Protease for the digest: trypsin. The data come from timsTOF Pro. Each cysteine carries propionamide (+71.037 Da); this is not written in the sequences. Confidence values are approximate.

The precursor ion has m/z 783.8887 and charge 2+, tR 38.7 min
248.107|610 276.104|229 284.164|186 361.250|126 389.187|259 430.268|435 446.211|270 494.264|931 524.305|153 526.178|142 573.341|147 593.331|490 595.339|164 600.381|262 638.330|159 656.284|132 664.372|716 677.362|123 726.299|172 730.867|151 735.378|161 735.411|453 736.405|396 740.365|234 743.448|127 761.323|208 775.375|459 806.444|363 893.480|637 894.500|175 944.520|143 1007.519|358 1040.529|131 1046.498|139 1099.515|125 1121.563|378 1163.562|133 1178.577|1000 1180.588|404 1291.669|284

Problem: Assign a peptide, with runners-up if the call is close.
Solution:
#1 TCIGNNSAAAVSM(ox)LK (confidence 99%)

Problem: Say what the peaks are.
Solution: {"a2": 248.107, "b2": 276.104, "b3": 389.187, "y4-CH4SO": 430.268, "b4": 446.211, "y4": 494.264, "y5": 593.331, "b6-H2O": 656.284, "y6": 664.372, "y7": 735.411, "b7": 761.323, "precursor-NH3(2+)": 775.375, "y8": 806.444, "y9": 893.480, "y10": 1007.519, "y11": 1121.563, "y12": 1178.577, "y13": 1291.669}

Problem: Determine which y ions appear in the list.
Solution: y4, y5, y6, y7, y8, y9, y10, y11, y12 and y13.

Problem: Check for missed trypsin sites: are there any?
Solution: Count: 0.

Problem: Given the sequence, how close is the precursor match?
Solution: Theoretical m/z 783.8844; mass error +5.5 ppm.

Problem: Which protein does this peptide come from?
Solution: Proteasome subunit alpha type-4 (PSMA4, P25789), residues 162 to 176.